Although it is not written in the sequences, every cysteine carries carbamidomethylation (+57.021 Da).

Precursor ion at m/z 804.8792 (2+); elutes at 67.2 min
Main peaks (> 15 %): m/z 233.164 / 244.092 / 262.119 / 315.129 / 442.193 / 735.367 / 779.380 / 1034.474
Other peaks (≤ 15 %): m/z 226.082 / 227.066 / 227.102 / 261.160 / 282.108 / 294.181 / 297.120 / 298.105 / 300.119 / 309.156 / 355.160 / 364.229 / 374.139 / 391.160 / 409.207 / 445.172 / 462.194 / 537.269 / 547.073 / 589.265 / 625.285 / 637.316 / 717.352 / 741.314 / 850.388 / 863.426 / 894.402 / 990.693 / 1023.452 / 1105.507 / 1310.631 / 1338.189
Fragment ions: y2 (294.181); y3 (409.207); y4 (537.269); y6 (735.367); y7 (850.388); y9 (1034.474); y10 (1105.507); b2 (261.160); y6-H2O (717.352); a2 (233.164); int NE-H2O (226.082); int NE (244.092); int FN (262.119); int PSD-H2O (282.108); int NEA-H2O (297.120); int PSD (300.119); int NEA (315.129); int FNE (391.160); int DPTQ (442.193); int FNEA (462.194); int PTQDF (589.265)
Putative peptide: IFNEAPSDPTQDFK [firm, 99%]
Modified residues: none | Chemical formula: C72H105N17O25 | Calculated mass: 1607.7468 Da | Error: -1.8 ppm | Bonds covered: 8 of 13 | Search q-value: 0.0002

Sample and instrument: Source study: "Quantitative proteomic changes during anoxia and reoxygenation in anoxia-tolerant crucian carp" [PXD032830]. The sample: organism: Carassius carassius. Proteolysis: trypsin. MS instrument: Q Exactive.